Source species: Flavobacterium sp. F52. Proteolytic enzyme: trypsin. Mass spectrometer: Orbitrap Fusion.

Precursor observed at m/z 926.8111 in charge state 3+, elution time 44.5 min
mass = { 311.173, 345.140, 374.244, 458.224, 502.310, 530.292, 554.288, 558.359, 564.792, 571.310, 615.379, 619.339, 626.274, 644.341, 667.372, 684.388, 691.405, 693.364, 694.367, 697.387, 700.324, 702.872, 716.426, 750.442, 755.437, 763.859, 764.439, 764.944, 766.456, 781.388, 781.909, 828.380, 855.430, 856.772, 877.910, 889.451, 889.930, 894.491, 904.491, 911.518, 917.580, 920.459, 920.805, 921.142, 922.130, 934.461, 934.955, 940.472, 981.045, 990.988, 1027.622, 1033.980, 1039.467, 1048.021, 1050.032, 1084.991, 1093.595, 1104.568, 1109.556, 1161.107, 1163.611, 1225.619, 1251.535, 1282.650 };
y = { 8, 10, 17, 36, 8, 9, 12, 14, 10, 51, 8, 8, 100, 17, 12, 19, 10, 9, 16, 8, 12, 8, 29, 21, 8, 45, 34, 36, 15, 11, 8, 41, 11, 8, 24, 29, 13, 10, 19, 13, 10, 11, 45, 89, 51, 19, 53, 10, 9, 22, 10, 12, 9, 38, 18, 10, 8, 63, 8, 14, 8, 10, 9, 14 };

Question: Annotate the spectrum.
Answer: 626.274 y11++; 921.142 precursor-NH3+++; 1104.568 y19++; 571.310 b5; 920.805 precursor-H2O+++; 763.859 y13++; 828.380 y14++; 1048.021 y18++; 458.224 b4; 764.944 b13++ iso1; 764.439 b13++; 877.910 y15++; 990.988 y17++; 934.461 y16++; 684.388 b6; 1282.650 y22++; 1161.107 y20++; 911.518 b8; 554.288 b5-NH3; 667.372 b6-NH3; 855.430 y22+++; 1225.619 y21++; 345.140 int TNE; 894.491 b8-NH3; 1251.535 y11; 1039.467 y9; 755.437 b13-H2O++; 311.173 b3-H2O

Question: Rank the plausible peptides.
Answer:
- LTNEILNLLVEKFPDGYDDSDVIR | 0.99